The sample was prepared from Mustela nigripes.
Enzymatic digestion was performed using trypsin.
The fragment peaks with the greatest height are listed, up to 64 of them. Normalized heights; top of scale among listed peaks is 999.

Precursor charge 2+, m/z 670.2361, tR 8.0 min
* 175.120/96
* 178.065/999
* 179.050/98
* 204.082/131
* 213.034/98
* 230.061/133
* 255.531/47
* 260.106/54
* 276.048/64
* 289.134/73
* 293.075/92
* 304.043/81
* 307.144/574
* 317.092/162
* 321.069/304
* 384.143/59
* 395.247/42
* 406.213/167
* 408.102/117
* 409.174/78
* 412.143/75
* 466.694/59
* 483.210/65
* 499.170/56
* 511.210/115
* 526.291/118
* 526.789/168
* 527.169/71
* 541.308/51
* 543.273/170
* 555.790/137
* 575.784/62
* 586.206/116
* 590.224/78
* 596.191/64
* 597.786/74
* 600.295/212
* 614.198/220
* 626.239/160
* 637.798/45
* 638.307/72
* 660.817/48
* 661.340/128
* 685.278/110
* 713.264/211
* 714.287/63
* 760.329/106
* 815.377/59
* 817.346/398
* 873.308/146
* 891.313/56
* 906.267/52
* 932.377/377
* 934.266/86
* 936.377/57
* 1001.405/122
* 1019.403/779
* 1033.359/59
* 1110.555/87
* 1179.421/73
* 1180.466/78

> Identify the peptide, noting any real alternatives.
C[Carbamidomethyl]C[Carbamidomethyl]SN[Deamidated]GC[Carbamidomethyl]GHVC[Carbamidomethyl]K, 99%

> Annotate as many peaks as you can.
internal VC[Carbamidomethyl]: 260.106
y2-H2O: 289.134
a2: 293.075
y2: 307.144
b2: 321.069
y3: 406.213
b3: 408.102
y7++: 409.174
internal GC[Carbamidomethyl]GH: 412.143
y8++: 466.694
y4: 543.273
y10++: 590.224
y5: 600.295
y6: 760.329
y7: 817.346
a8: 906.267
y8: 932.377
b8: 934.266
y9-H2O: 1001.405
y9: 1019.403
y10: 1179.421